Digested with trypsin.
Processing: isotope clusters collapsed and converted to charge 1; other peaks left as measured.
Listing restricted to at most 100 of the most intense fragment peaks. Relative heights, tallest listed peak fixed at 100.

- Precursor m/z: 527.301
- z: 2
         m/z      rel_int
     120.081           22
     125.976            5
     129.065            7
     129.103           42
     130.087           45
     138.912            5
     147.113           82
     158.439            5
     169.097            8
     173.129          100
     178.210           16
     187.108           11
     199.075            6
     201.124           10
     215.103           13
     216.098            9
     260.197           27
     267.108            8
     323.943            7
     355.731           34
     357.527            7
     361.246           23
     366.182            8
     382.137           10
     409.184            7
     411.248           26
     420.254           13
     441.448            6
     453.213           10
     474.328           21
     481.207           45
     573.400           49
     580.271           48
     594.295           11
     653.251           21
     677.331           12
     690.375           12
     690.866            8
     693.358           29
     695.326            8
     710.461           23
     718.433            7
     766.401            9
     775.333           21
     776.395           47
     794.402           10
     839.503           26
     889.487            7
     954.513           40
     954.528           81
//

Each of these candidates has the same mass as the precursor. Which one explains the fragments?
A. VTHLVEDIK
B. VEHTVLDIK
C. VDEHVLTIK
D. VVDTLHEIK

C fits best. b and y ions matched to peaks: 5 for A, 5 for B, 15 for C and 4 for D.

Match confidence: 0.99
Explained peaks: y1-18 129.103, y1-17 130.087, y1 147.113, a2 187.108, b2 215.103, y2 260.197, internal EH 267.108, y6^2+ 355.731, y3 361.246, internal DEH 382.137, y7-18^2+ 411.248, y7^2+ 420.254, a4 453.213, y4 474.328, b4 481.207, y5 573.400, b5 580.271, b6 693.358, y6 710.461, b7-18 776.395, b7 794.402, y7 839.503, b8-18 889.487, y8 954.528